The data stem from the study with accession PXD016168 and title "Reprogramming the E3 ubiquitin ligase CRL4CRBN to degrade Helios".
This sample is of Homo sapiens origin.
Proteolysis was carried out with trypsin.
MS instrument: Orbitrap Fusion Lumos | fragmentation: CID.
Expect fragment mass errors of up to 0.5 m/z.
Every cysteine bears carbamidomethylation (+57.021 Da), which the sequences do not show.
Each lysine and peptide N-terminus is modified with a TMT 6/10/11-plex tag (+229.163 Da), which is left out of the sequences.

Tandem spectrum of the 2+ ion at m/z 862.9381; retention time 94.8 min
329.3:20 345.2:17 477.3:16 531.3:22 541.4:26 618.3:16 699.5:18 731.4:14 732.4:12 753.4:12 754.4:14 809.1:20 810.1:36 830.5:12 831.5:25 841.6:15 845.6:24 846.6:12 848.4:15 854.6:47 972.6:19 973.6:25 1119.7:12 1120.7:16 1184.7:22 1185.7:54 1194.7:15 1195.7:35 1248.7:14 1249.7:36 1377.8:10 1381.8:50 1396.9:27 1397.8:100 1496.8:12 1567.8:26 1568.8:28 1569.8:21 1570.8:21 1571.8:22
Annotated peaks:
  477.3 y4
  753.4 y6 +FE
  1194.7 y10
  345.2 b1 +D
  531.3 b3 +GE
  618.3 b4 +S
  731.4 b5 +L
  972.6 b7 +QL
  1119.7 b8 +F
  1248.7 b9 +E
  848.4 y7-H2O
  841.6 b6-H2O
  831.5 a6
Best candidate: DGESLQLFEQSSR (very high)
Modifications: only the fixed ones; Formula: C70[13C]4H118N19[15N]O27; Matched intensity: 22%; Backbone bonds with an ion: 7 of 12; Protein match: Phenylalanine--tRNA ligase, mitochondrial (FARS2, O95363); Protein positions: 211-223; Precursor neutral mass: 1723.862 Da